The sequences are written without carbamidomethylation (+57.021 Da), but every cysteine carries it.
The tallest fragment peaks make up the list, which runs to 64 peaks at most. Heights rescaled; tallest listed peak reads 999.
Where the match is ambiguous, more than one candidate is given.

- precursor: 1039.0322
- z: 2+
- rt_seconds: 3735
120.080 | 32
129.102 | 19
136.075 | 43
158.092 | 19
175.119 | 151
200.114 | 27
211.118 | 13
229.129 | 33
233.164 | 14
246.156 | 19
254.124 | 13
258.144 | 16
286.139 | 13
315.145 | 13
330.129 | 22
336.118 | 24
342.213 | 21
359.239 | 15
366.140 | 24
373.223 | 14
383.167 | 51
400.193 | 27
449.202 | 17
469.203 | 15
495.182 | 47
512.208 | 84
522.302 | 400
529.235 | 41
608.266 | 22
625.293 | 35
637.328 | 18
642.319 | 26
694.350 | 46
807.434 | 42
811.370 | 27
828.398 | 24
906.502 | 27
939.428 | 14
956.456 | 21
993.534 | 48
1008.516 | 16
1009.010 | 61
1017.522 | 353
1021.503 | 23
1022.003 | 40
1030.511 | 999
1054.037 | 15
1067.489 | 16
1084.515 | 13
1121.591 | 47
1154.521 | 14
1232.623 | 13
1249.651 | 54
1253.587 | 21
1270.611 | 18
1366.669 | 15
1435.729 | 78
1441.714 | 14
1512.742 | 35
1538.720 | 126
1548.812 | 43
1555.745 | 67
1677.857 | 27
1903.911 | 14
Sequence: (+43.01)-RAEEIWQQSVIGDYLAR
Conf.: secure
Mods: carbamylation on the N-terminus | Elemental formula: C91H141N27O29 | Theoretical neutral mass: 2076.0389 Da | Share of listed intensity explained: 79% | Bonds covered: 15 of 16 | Neutral mass: 2076.050 Da | Residues the ladder does not order: A2-E3
Fragment assignments: Imm-Y = 136.075, y(1)-NH3 = 158.092, y(1) = 175.119, b(1) = 200.114, y(2)-NH3 = 229.129, y(2) = 246.156, b(2)-NH3 = 254.124, int(IGD) = 286.139, int(WQ) = 315.145, int(AEE) = 330.129, int(GDY) = 336.118, y(3)-NH3 = 342.213, y(3) = 359.239, b(3)-NH3 = 383.167, b(3) = 400.193, int(IGDY) = 449.202, b(4)-NH3 = 512.208, y(4) = 522.302, b(4) = 529.235, b(5)-NH3 = 625.293, y(5) = 637.328, b(5) = 642.319, y(6) = 694.350, y(7) = 807.434, b(6)-NH3 = 811.370, b(6) = 828.398, y(8) = 906.502, b(7)-NH3 = 939.428, b(7) = 956.456, y(9) = 993.534, precursor-NH3 2+ = 1030.511, b(8)-NH3 = 1067.489, b(8) = 1084.515, y(10) = 1121.591, b(9)-NH3 = 1154.521, y(11)-NH3 = 1232.623, y(11) = 1249.651, b(10)-NH3 = 1253.587, b(10) = 1270.611, b(11)-NH3 = 1366.669, y(12) = 1435.729, b(13)-NH3 = 1538.720, y(13) = 1548.812, b(13) = 1555.745, y(14) = 1677.857

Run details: Taxonomy: Homo sapiens. Sample conditions: clinical group: histologically normal; time: fetal; material: testis; extract: basic reversed-phase peptide fractionation; method: basic reversed-phase fractionation, LTQ Orbitrap Elite; fraction: 27. Proteins were digested with trypsin. The technique used to fragment the peptides was HCD.